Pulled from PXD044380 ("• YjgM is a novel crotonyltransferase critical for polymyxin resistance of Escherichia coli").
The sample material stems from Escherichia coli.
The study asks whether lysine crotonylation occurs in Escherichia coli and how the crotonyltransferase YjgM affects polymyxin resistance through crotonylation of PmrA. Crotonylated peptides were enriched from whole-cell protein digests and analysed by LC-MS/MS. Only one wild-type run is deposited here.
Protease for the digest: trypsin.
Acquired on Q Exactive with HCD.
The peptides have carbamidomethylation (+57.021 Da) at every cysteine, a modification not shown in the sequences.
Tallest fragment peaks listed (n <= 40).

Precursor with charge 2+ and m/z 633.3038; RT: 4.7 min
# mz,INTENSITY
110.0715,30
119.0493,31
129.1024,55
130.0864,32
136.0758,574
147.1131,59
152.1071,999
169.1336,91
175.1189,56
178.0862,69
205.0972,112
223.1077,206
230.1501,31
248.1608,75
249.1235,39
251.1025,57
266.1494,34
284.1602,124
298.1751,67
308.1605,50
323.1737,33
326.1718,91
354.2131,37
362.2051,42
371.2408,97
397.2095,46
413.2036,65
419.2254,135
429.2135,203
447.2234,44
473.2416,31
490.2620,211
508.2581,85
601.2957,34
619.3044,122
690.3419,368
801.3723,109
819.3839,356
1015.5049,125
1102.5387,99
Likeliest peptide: YSK[+68.0262]EAEAGNTK
ID confidence: very likely
PTMs: crotonylation on K3
Mass error: -0.4 ppm
Explained intensity: 68%
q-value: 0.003
Organism: Escherichia coli
Annotation: 129.1024 [y1-H2O] | 130.0864 [y1-NH3] | 136.0758 [immonium Y] | 147.1131 [y1] | 223.1077 [a2] | 230.1501 [y2-H2O] | 248.1608 [y2] | 251.1025 [b2] | 266.1494 [SK[+68.0262]-H2O internal] | 284.1602 [SK[+68.0262] internal] | 298.1751 [K[+68.0262]E-CO internal] | 308.1605 [K[+68.0262]E-H2O internal] | 326.1718 [K[+68.0262]E internal] | 362.2051 [y3] | 397.2095 [K[+68.0262]EA internal] | 413.2036 [SK[+68.0262]E internal] | 419.2254 [y4] | 429.2135 [b3-H2O] | 447.2234 [b3] | 490.2620 [y5] | 508.2581 [y9++] | 601.2957 [y6-H2O] | 619.3044 [y6] | 690.3419 [y7] | 801.3723 [y8-H2O] | 819.3839 [y8] | 1015.5049 [y9] | 1102.5387 [y10]